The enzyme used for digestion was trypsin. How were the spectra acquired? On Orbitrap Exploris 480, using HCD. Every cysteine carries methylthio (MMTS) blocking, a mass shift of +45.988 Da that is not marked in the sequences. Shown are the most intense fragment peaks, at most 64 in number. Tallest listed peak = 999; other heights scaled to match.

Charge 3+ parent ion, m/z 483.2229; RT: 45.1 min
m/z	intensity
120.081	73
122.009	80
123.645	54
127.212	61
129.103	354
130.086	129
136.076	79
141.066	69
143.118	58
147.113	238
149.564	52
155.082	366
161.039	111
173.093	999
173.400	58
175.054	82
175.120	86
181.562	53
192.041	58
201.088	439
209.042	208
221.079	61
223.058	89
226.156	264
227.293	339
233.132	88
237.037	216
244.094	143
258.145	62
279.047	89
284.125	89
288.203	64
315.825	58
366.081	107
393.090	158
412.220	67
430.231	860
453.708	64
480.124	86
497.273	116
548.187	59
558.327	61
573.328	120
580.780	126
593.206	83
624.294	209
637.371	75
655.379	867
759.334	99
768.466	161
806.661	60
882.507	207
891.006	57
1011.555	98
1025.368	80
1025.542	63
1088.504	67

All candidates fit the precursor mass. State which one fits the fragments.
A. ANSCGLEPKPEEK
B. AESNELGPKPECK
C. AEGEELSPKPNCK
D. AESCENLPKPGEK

Answer: D
The matched b and y ions number 1 for A, 4 for B, 3 for C and 10 for D.

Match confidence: almost certain, 99%
Assigned peaks:
129.103 → y1-H2O
130.086 → y1-NH3
147.113 → y1
155.082 → int(PG)
173.093 → a2
201.088 → b2
209.042 → int(SC-CO)
226.156 → int(PK)
237.037 → int(SC)
244.094 → int(EN)
258.145 → y2-H2O
279.047 → int(CE)
284.125 → int(PGE)
366.081 → int(ESC)
393.090 → int(CEN)
412.220 → y4-H2O
430.231 → y4
480.124 → int(SCEN)
497.273 → y9-H2O(2+)
558.327 → y5
580.780 → y10(2+)
624.294 → y11(2+)
637.371 → y6-H2O
655.379 → y6
768.466 → y7
882.507 → y8
1011.555 → y9